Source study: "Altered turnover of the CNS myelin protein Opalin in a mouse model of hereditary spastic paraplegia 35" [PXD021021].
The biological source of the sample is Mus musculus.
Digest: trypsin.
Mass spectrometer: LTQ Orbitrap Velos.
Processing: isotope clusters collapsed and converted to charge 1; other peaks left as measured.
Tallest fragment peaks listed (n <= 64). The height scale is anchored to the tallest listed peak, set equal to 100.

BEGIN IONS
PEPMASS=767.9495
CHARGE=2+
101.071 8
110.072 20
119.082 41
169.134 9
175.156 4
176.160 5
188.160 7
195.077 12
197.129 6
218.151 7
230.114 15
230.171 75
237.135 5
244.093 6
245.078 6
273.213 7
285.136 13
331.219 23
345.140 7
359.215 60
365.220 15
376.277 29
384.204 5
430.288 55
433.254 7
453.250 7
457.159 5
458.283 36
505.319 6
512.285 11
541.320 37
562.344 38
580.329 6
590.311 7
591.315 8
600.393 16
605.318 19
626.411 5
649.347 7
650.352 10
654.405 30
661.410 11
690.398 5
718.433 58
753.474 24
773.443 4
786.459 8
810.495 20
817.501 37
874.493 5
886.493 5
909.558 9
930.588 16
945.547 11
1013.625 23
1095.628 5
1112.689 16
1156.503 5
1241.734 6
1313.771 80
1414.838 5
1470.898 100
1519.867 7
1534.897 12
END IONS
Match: (+229.16)-EVM(+15.99)IVGVGEK(+229.16)
Estimated probability: 0.99
Lower-ranked matches: none found
Elemental formula: C62[13C]8H121N13[15N]2O20S
Theoretical neutral mass: 1533.8842 Da
Mass error: +0.2 ppm
Matched intensity: 55%
Backbone bonds with an ion: 9 of 9
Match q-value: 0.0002
Protein: ATP synthase F(1) complex subunit gamma, mitochondrial (Atp5f1c, Q91VR2)
Measured neutral mass: 1533.884 Da
Order not shown by the fragments: none
Peak assignments:
m/z 376.277: y1
m/z 505.319: y2
m/z 562.344: y3
m/z 661.410: y4
m/z 718.433: y5
m/z 817.501: y6
m/z 930.588: y7
m/z 359.215: b1
m/z 458.283: b2
m/z 605.318: b3
m/z 874.493: b6
m/z 1013.625: y8-CH4SO
m/z 1112.689: y9-CH4SO
m/z 541.320: b3-CH4SO
m/z 654.405: b4-CH4SO
m/z 753.474: b5-CH4SO
m/z 810.495: b6-CH4SO
m/z 1095.628: b9-CH4SO
m/z 331.219: a1
m/z 430.288: a2
m/z 1534.897: precursor
m/z 230.171: cleaved tag